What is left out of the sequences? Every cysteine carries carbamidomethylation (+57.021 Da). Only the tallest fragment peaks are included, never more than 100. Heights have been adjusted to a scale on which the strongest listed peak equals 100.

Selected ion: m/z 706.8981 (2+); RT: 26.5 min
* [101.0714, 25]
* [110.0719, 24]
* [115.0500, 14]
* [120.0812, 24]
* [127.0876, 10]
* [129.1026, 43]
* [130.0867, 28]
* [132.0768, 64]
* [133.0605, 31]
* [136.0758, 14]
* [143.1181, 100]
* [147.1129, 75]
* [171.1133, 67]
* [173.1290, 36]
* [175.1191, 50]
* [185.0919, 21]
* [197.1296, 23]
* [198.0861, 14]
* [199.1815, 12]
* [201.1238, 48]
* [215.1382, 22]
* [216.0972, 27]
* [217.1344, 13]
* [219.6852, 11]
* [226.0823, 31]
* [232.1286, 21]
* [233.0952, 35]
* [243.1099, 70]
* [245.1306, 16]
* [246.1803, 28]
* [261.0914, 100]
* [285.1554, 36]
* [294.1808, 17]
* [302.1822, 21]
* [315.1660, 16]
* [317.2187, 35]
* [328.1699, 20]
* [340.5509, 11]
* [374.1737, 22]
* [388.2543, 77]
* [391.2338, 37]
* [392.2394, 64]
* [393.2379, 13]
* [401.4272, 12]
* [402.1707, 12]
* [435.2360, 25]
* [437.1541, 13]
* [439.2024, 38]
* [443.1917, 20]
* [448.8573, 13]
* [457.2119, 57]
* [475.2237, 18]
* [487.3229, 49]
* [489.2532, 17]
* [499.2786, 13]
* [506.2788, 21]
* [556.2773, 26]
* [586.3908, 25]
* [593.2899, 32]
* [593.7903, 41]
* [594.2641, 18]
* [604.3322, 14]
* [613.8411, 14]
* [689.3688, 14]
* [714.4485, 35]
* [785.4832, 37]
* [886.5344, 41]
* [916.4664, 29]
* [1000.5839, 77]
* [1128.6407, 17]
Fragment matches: y(1) +K 147.11, y(2) +V 246.18, y(3) +A 317.22, y(4) +A 388.25, y(5) +V 487.32, y(6) +V 586.39, y(7) +Q 714.45, y(8) +A 785.48, y(9) +T 886.53, y(10) +N 1000.58, y(11) +Q 1128.64, b(2) +AV 171.11, b(3) +N 285.16, y(1)-H2O 129.10, y(1)-NH3 130.09, a(2) 143.12, imm. Q 101.07
Likeliest peptide: AVNQNTAQVVAAVK
Estimated confidence: secure, 99%
Theoretical neutral mass: 1411.7783 Da; Neutral mass: 1411.782 Da; Order not fixed by the main ion series: A1-V2

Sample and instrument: Digestion of the proteins employed trypsin. Fragmentation was done with HCD.